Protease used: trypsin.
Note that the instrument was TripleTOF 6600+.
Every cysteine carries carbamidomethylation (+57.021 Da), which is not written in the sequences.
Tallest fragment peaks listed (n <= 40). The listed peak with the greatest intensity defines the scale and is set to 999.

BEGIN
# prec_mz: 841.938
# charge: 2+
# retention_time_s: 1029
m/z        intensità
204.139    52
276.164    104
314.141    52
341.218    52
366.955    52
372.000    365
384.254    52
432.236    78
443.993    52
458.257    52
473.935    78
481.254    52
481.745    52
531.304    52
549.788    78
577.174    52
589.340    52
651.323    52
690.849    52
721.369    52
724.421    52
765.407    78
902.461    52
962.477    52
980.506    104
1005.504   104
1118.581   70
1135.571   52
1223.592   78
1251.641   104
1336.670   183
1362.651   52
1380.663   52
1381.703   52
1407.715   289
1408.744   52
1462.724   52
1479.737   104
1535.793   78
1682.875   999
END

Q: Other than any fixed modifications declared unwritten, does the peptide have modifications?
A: Negative.

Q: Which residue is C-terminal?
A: K, that is, lysine.

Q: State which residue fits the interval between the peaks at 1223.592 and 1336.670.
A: The separation is 113.078, consistent with leucine or isoleucine (L/I) at residue mass 113.084.

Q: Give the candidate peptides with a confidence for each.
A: FKALENTNYAVEVGK
Conf.: 99%
Not ruled out: nothing close

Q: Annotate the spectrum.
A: 1682.875 (p), 1407.715 (y13), 1336.670 (y12), 980.506 (y9), 1251.641 (b11), 1479.737 (b13), 1223.592 (y11), 765.407 (y7), 1535.793 (y14), 481.745 (y9-H2O++), 531.304 (y5), 589.340 (b5), 690.849 (b12++), 962.477 (y9-H2O), 1362.651 (b12-H2O), 1380.663 (b12), 1462.724 (b13-NH3)

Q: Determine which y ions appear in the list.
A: y5, y7, y9, y11, y12, y13 and y14.

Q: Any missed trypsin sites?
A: Cleavage was missed after K2, for a total of 1.